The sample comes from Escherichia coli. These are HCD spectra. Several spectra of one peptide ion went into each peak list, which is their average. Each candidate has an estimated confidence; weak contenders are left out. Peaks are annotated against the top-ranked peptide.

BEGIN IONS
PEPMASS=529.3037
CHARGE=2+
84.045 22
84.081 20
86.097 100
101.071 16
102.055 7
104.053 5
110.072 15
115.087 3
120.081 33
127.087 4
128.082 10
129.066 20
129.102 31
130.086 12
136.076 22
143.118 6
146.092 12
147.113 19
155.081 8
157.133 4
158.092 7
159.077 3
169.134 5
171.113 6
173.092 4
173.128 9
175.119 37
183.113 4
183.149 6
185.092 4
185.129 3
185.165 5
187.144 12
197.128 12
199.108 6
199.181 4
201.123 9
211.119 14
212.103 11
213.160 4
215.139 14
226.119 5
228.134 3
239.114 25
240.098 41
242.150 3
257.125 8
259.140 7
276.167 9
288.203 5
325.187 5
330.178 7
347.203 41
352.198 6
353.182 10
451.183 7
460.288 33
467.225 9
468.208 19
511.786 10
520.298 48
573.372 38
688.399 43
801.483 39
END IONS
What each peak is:
86.097 imm L/I
520.298 parent-H2O^2
688.399 y6
347.203 y3
240.098 b2-NH3
801.483 y7
573.372 y5
175.119 y1
460.288 y4
239.114 b2-H2O
84.045 imm Q-NH3
468.208 b4-NH3
101.071 a1
353.182 b3-NH3
467.225 b4-H2O
276.167 y2
257.125 b2
155.081 int(AT-H2O)
330.178 y3-NH3
158.092 y1-NH3
259.140 y2-NH3
352.198 b3-H2O
173.092 int(AT)
157.133 int(IA-CO)
242.150 int(QL)
185.129 int(IA)
Rank 1: QQLDLIATR
Chance of being right: 99%
Other contenders: n/a
Bond coverage: 7 of 8
Protein match: DNA helicase IV (helD, P15038)
Protein positions: 105-113
Protein's organism: Escherichia coli
Stretches of unproven order: none